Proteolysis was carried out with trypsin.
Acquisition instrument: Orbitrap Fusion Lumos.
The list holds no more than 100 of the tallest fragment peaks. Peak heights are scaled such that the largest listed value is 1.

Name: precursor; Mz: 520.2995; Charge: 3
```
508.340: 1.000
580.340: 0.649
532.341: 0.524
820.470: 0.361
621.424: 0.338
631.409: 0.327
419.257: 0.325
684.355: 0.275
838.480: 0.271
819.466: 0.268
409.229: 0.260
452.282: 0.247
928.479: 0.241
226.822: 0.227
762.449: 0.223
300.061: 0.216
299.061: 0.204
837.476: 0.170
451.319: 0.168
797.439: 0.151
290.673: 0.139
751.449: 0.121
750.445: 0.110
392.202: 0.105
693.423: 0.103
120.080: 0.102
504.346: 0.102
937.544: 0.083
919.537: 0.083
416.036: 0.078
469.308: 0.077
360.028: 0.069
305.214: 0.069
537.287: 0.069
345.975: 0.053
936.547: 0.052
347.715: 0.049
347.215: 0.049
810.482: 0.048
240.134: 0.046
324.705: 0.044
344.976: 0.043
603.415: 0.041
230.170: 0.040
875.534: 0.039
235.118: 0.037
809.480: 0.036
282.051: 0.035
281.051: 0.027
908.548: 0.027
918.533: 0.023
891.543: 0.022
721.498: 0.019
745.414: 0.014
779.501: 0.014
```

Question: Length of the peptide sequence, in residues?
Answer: 10 residues long.

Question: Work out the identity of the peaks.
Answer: y3 +PHR = 409.229, y4 +Q = 537.287, y5 +F = 684.355, y6 +L = 797.439, y7 +M = 928.479, b1 +(tmtpro)-N = 419.257, b2 +L = 532.341, b3 +V = 631.409, b4 +M = 762.449, b5 +L = 875.534, y3-NH3 = 392.202, a2 = 504.346, a3 = 603.415, Imm-F = 120.080, tag ion = 305.214

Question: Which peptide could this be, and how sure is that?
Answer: (tmtpro)-NLVMLFQPHR
Confidence in the match: high
Likely interfering peptide: (tmtpro)-FQIGSVIGK(tmtpro) (3+, m/z 519.66): y1 = 451.319, y2 = 508.340, b2 = 580.340, y3 = 621.424, b3 = 693.423, b4 = 750.445, b5 = 837.476, b6 = 936.547